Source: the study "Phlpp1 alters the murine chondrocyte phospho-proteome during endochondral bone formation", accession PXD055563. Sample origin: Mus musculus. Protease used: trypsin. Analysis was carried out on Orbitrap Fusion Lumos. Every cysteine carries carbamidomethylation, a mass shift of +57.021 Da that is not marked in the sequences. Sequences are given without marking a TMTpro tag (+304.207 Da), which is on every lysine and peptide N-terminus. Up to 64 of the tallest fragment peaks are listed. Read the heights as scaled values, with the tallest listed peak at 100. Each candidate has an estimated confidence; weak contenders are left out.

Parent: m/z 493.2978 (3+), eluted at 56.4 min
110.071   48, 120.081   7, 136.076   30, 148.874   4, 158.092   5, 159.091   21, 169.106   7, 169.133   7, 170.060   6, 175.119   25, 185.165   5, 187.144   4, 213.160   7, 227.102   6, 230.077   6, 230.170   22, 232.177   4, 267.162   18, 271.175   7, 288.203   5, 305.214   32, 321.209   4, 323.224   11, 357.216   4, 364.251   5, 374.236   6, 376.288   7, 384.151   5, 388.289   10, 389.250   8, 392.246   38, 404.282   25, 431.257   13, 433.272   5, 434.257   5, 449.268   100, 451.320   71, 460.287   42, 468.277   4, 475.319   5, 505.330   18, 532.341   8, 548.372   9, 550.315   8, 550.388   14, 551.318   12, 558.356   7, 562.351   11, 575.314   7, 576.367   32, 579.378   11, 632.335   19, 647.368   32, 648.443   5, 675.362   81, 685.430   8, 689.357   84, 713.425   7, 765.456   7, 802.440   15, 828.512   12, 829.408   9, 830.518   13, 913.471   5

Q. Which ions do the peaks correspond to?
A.
y1 +K 451.320
y2 +Q 579.378
y3 +W 765.456
b1 +V 404.282
b2 +T 505.330
b3 +A 576.367
b4 +H 713.425
b4^2 357.216
y2-17 562.351
b3-18 558.356
a1 376.288
a3 548.372
a4 685.430
immonium H 110.071
immonium W 159.091
whole tag 305.214

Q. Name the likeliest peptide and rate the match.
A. VTAHWQK
P(correct): 0.99
Also possible: -

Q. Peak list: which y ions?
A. y1, y2 and y3.

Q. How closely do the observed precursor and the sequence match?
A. Error +1.2 ppm vs. calculated m/z 493.2972.